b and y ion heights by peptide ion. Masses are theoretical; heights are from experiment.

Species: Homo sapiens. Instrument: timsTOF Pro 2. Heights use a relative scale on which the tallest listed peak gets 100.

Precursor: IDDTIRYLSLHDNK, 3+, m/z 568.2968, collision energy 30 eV
<795.400, 100> <y13²⁺>
<737.886, 40> <y12²⁺>
<229.118, 25> <b2>
<629.849, 20> <y10²⁺>
<877.441, 18> <b7>
<680.373, 18> <y11²⁺>
<626.326, 18> <y5>
<413.725, 17> <y7²⁺>
<713.358, 17> <y6>
<495.766, 17> <b8²⁺>
<539.282, 14> <b9²⁺>
<513.242, 14> <y4>
<778.889, 13> <b13²⁺>
<344.145, 13> <b3>
<714.378, 12> <b6>
<573.307, 11> <y9²⁺>
<1077.557, 11> <b9>
<357.182, 11> <y6²⁺>
<826.442, 10> <y7>
<721.867, 10> <b12²⁺>
<989.505, 10> <y8>
<1258.690, 9> <y10>
<664.354, 8> <b11²⁺>
<445.193, 8> <b4>
<376.183, 7> <y3>
<261.156, 4> <y2>
<1190.642, 4> <b10>
<990.525, 1> <b8>
<558.277, 1> <b5>

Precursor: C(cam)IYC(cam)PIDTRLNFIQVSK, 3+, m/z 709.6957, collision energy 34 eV
<927.483, 100> <y15²⁺>
<765.936, 92> <y13²⁺>
<603.354, 58> <y10²⁺>
<274.122, 56> <b2>
<437.185, 45> <b3>
<717.409, 34> <y12²⁺>
<833.908, 34> <b13²⁺>
<597.216, 33> <b4>
<660.867, 28> <y11²⁺>
<461.272, 26> <y4>
<845.951, 26> <y14²⁺>
<807.353, 25> <b6>
<333.213, 24> <y3>
<574.356, 22> <y5>
<1666.808, 15> <b13>
<1320.727, 12> <y11>
<922.380, 9> <b7>
<835.467, 8> <y7>
<721.424, 3> <y6>
<948.551, 3> <y8>
<1205.700, 3> <y10>

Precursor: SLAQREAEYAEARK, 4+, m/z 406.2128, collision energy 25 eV
<711.360, 100> <y12²⁺>
<374.251, 93> <y3>
<503.294, 88> <y4>
<866.437, 78> <y7>
<574.331, 76> <y5>
<885.442, 44> <b8>
<737.394, 21> <y6>

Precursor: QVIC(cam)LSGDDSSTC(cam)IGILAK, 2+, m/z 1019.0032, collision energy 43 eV
<228.134, 100> <b2>
<758.387, 81> <b7>
<218.150, 76> <y2>
<701.365, 70> <b6>
<341.218, 69> <b3>
<501.340, 61> <y5>
<614.424, 55> <y6>
<444.318, 53> <y4>
<962.534, 53> <y9>
<774.454, 49> <y7>
<873.413, 48> <b8>
<331.234, 48> <y3>
<614.333, 46> <b5>
<875.502, 41> <y8>
<1164.593, 38> <y11>
<1536.757, 38> <y15>
<1336.641, 37> <y13>
<1049.566, 33> <y10>
<501.249, 25> <b4>
<1423.673, 25> <y14>
<1423.583, 23> <b13>
<988.440, 21> <b9>

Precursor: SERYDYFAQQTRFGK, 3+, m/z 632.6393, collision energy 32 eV
<623.322, 100> <y10²⁺>
<407.672, 87> <b6²⁺>
<481.206, 83> <b7²⁺>
<644.783, 81> <b10²⁺>
<846.892, 75> <b13²⁺>
<432.738, 72> <y7²⁺>
<773.358, 71> <b12²⁺>
<736.410, 70> <y6>
<935.506, 67> <y8>
<680.836, 62> <y11²⁺>
<961.405, 57> <b7>
<651.273, 51> <b5>
<814.337, 50> <b6>
<1032.442, 46> <b8>
<507.304, 37> <y4>
<864.469, 36> <y7>
<608.352, 34> <y5>
<1160.501, 28> <b9>

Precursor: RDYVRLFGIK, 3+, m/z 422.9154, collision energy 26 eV
<560.817, 100> <b9²⁺>
<577.371, 94> <y5>
<504.275, 92> <b8²⁺>
<464.287, 86> <y4>
<435.199, 79> <b3>
<272.135, 73> <b2>
<1110.631, 65> <y9>
<733.472, 62> <y6>
<475.764, 61> <b7²⁺>
<1007.542, 42> <b8>

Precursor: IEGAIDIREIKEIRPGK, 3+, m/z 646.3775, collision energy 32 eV
<912.521, 100> <y16²⁺>
<847.999, 63> <y15²⁺>
<470.801, 58> <y8²⁺>
<613.372, 43> <y10²⁺>
<783.970, 36> <y13²⁺>
<669.914, 31> <y11²⁺>
<727.428, 28> <y12²⁺>
<243.134, 27> <b2>
<599.304, 25> <b6>
<819.489, 24> <y14²⁺>
<484.277, 24> <b5>
<684.380, 22> <b12²⁺>
<300.155, 21> <b3>
<1238.710, 21> <b11>
<699.415, 21> <y6>
<371.193, 20> <b4>
<712.388, 20> <b7>
<570.372, 17> <y5>
<940.594, 17> <y8>
<997.531, 14> <b9>
<827.510, 14> <y7>
<1110.615, 14> <b10>
<301.187, 10> <y3>
<457.288, 4> <y4>

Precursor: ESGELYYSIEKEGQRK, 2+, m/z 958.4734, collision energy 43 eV
<874.474, 100> <y7>
<274.103, 96> <b3>
<1428.653, 65> <b12>
<1400.717, 54> <y11>
<1074.590, 49> <y9>
<987.558, 44> <y8>

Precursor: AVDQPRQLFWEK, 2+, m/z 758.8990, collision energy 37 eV
<462.235, 100> <y3>
<908.495, 74> <b8>
<609.303, 73> <y4>
<795.411, 69> <b7>
<1241.643, 65> <b10>
<1055.563, 43> <b9>
<1103.600, 42> <y8>
<276.155, 38> <y2>
<1370.685, 32> <b11>
<1231.658, 25> <y9>

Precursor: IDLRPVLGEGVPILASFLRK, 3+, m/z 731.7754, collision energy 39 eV
<1044.656, 100> <y9>
<721.436, 98> <y6>
<522.832, 86> <y9²⁺>
<834.520, 85> <y7>
<650.398, 58> <y5>
<1050.594, 56> <b10>
<1149.663, 45> <b11>
<497.290, 43> <b9²⁺>
<575.335, 39> <b11²⁺>
<525.801, 27> <b10²⁺>
<416.298, 23> <y3>
<947.604, 22> <y8>
<983.104, 21> <y18²⁺>
<993.573, 20> <b9>
<229.118, 19> <b2>
<694.425, 19> <b6>
<417.763, 19> <y7²⁺>
<572.366, 18> <y10²⁺>
<498.303, 18> <b4>
<563.366, 17> <y4>
<474.305, 17> <y8²⁺>
<1024.107, 15> <b19²⁺>
<432.769, 15> <b8²⁺>
<864.530, 15> <b8>
<303.214, 11> <y2>
<807.509, 10> <b7>
<1143.725, 9> <y10>
<595.356, 8> <b5>
<1359.799, 2> <b13>
<1200.746, 2> <y11>